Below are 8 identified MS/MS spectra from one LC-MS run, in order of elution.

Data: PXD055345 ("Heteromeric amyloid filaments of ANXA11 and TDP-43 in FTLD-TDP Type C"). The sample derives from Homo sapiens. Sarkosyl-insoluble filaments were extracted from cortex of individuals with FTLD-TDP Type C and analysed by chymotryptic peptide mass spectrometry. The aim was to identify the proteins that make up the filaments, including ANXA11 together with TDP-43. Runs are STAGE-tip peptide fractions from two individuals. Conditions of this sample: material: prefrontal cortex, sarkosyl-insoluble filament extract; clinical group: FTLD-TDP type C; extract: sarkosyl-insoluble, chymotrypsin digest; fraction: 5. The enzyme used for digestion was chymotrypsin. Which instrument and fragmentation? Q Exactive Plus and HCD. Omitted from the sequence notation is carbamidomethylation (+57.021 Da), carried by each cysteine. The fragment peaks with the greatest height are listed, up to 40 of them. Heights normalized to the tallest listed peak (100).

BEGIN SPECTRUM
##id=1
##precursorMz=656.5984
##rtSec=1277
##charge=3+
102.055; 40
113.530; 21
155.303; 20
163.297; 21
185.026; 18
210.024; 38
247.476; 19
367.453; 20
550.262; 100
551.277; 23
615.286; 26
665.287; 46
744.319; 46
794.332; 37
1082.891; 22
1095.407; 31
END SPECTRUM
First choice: RSQENEEDGEEDPDRY
Match confidence: strong
Next best: none found
Mods: none
Formula: C77H114N24O37
Fragment ions:
550.26,y4+
665.29,y5+
794.33,y6+
1095.41,y9+
615.29,b5+
744.32,b6+
102.06,Imm-E

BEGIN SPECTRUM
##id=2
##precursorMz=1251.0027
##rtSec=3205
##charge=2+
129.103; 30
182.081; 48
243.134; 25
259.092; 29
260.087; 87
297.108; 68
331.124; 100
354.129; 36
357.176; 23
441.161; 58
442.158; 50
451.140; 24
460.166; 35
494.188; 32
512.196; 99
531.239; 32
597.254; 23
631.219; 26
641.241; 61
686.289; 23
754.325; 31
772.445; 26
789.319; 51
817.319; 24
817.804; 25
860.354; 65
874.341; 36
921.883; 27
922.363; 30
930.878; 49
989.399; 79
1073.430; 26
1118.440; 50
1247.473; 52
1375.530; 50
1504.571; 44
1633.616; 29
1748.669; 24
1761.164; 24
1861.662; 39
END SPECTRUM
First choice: KTEGDEEAEEEQEENLEASGDY
Match confidence: very strong
Next best: none found
Mods: none
Formula: C100H149N25O50
Fragment ions:
182.08,y1+
297.11,y2+
354.13,y3+
441.16,y4+
512.20,y5+
641.24,y6+
754.33,y7+
531.24,b5+
789.32,b7+
860.35,b8+
989.40,b9+
1118.44,b10+
1247.47,b11+
1375.53,b12+
1504.57,b13+
1633.62,b14+
817.32,b14++
874.34,b15++
930.88,b16++
494.19,y5-H2O+
921.88,b16-H2O++
922.36,b16-NH3++
243.13,int. LE
259.09,int. EE
260.09,int. SGD
331.12,int. ASGD
357.18,int. ENL

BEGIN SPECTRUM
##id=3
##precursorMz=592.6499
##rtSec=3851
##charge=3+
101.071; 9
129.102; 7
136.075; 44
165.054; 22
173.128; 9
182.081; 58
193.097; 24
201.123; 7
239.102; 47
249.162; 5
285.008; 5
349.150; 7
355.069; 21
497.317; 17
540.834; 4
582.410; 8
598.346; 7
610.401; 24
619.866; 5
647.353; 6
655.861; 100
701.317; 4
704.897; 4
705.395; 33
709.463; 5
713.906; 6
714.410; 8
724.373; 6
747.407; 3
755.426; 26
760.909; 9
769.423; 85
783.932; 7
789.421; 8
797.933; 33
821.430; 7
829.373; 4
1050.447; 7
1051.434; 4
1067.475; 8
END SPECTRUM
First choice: RVLQIVTNRDDVQGY
Match confidence: very strong
Next best: none found
Mods: none
Formula: C76H126N24O25
Fragment ions:
182.08,y1+
239.10,y2+
1067.48,y9+
497.32,b4+
249.16,b4++
610.40,b5+
709.46,b6+
540.83,b9++
598.35,b10++
655.86,b11++
705.40,b12++
769.42,b13++
797.93,b14++
349.15,y3-H2O+
1050.45,y9-NH3+
647.35,b11-NH3++
760.91,b13-NH3++
789.42,b14-NH3++
582.41,a5+
173.13,int. VT-CO
201.12,int. VT
101.07,Imm-Q
136.08,Imm-Y

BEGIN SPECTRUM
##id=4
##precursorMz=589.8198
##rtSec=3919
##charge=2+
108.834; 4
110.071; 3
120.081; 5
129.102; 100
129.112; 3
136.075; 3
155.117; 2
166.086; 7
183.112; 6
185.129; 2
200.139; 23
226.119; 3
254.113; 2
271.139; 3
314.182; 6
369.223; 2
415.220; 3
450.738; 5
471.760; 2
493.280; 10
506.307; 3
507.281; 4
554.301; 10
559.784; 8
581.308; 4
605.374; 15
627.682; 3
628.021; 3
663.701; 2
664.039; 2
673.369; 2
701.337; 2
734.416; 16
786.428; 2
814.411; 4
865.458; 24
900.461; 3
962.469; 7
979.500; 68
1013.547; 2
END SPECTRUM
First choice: AKNMEVRAIF
Match confidence: very strong
Next best: none found
Mods: none
Formula: C52H87N15O14S
Fragment ions:
166.09,y1+
506.31,y4+
605.37,y5+
734.42,y6+
865.46,y7+
979.50,y8+
554.30,y9++
200.14,b2+
314.18,b3+
415.22,b7++
900.46,b8+
450.74,b8++
1013.55,b9+
507.28,b9++
962.47,y8-NH3+
183.11,b2-NH3+
581.31,parent-NH3++
185.13,int. AI
120.08,Imm-F
129.11,Imm-R

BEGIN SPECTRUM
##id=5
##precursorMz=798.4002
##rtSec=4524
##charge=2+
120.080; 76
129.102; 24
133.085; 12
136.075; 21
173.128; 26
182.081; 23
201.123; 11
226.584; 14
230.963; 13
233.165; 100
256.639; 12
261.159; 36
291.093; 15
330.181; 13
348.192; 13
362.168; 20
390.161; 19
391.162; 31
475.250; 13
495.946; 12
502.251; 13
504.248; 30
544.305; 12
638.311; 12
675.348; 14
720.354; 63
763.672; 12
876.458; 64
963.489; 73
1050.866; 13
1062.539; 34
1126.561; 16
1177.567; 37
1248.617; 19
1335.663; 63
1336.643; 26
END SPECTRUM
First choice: LFSADVSRPPGSTVY
Match confidence: strong
Next best: none found
Mods: none
Formula: C72H110N18O23
Fragment ions:
182.08,y1+
963.49,y9+
1248.62,y12+
1335.66,y13+
261.16,b2+
348.19,b3+
720.35,b7+
876.46,b8+
330.18,b3-H2O+
233.17,a2+
173.13,int. TV-CO
201.12,int. TV
120.08,Imm-F
136.08,Imm-Y

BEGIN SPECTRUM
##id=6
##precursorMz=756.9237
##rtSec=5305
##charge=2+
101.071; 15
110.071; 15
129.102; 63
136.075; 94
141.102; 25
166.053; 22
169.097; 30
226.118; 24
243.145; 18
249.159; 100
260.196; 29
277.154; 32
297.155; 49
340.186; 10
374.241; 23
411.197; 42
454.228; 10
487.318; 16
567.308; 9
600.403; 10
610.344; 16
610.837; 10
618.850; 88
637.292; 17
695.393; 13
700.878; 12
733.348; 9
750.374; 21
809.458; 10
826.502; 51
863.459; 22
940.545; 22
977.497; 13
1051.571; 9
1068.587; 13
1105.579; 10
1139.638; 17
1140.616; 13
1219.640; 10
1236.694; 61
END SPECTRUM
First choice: IYPAQNPELLNKL
Match confidence: very strong
Next best: none found
Mods: none
Formula: C70H113N17O20
Fragment ions:
260.20,y2+
374.24,y3+
487.32,y4+
600.40,y5+
826.50,y7+
940.55,y8+
1139.64,y10+
1236.69,y11+
618.85,y11++
277.15,b2+
1051.57,y9-NH3+
249.16,a2+
141.10,int. PA-CO
169.10,int. PA
243.15,int. NK
297.16,int. PAQ
340.19,int. PEL
411.20,int. PAQN
454.23,int. NPEL
637.29,int. PAQNPE
101.07,Imm-Q
136.08,Imm-Y

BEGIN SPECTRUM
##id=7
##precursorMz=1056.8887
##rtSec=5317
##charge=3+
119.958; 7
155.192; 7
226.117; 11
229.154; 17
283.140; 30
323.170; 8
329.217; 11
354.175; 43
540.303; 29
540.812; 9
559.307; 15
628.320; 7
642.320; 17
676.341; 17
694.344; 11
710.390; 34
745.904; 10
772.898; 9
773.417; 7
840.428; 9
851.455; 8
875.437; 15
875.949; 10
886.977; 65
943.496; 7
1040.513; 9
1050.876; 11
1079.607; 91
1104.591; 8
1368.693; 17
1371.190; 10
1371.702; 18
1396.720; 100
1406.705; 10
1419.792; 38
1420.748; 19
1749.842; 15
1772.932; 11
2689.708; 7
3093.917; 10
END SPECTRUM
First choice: VSGIAGEEQQRGAIPGQAPGSVPGPGLVKDSPL
Match confidence: strong
Next best: none found
Mods: none
Formula: C137H226N40O46
Fragment ions:
229.15,y2+
559.31,y5+
1079.61,y11+
540.30,y11++
1419.79,y15+
710.39,y15++
745.90,y16++
1772.93,y19+
886.98,y19++
1371.19,y28++
642.32,b13++
1396.72,b14+
875.44,b18++
226.12,b3-H2O+
943.50,b20-H2O++
1050.88,parent-H2O+++
283.14,int. PGQ
354.18,int. PGQA
1371.70,y28++ iso1

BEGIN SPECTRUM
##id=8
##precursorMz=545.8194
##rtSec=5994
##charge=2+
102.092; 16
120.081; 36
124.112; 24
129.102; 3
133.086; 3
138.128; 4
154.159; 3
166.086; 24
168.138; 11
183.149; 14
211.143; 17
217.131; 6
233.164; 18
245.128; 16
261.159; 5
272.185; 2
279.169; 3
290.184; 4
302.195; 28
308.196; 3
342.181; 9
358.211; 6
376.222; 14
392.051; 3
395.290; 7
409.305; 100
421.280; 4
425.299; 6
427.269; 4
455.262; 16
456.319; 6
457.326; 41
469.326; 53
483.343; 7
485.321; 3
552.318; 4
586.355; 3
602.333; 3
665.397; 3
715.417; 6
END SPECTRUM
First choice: FLPFPLPLF
Match confidence: very strong
Next best: none found
Mods: none
Formula: C60H83N9O10
Fragment ions:
166.09,y1+
279.17,y2+
376.22,y3+
586.36,y5+
261.16,b2+
358.21,b3+
602.33,b5+
715.42,b6+
233.16,a2+
308.20,int. PLP
342.18,int. PFP
421.28,int. PLPL
455.26,int. LPFP
552.32,int. PFPLP
665.40,int. PFPLPL
120.08,Imm-F